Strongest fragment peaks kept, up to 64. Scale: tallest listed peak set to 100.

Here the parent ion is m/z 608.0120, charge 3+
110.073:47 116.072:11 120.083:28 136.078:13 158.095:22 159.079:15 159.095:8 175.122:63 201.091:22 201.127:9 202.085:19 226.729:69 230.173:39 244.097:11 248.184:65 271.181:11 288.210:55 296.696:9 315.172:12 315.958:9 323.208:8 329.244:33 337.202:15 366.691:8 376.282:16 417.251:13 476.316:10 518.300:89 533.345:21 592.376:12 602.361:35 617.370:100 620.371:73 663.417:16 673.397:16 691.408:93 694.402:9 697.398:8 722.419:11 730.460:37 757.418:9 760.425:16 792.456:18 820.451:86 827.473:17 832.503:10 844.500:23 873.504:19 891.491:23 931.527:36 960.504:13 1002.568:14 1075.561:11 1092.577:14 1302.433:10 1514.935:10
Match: (tmt)-VFGSAEASNLVTELR [99%]
Measured neutral mass: 1821.014 Da
Stretches of unproven order: none
Fragment annotation: 175.122 -> y(1) +R, 288.210 -> y(2) +L, 417.251 -> y(3) +E, 518.300 -> y(4) +T, 617.370 -> y(5) +V, 730.460 -> y(6) +L, 844.500 -> y(7) +N, 931.527 -> y(8) +S, 1002.568 -> y(9) +A, 329.244 -> b(1) +(tmt)-V, 476.316 -> b(2) +F, 533.345 -> b(3) +G, 620.371 -> b(4) +S, 691.408 -> b(5) +A, 820.451 -> b(6) +E, 891.491 -> b(7) +A, 1092.577 -> b(9) +SN, 158.095 -> y(1)-NH3, 271.181 -> y(2)-NH3, 827.473 -> y(7)-NH3, 602.361 -> b(4)-H2O, 673.397 -> b(5)-H2O, 960.504 -> b(8)-H2O, 592.376 -> a(4), 663.417 -> a(5), 792.456 -> a(6), 159.079 -> internal-SA, 201.091 -> internal-AE, 201.127 -> internal-VT, 202.085 -> internal-SN, 315.172 -> internal-SNL, 120.083 -> immonium F, 230.173 -> whole tag

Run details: This one is from Arabidopsis thaliana. Sample conditions: material: whole seedlings. Digestion of the proteins employed trypsin. The spectra come from Q Exactive, and fragmentation was by HCD.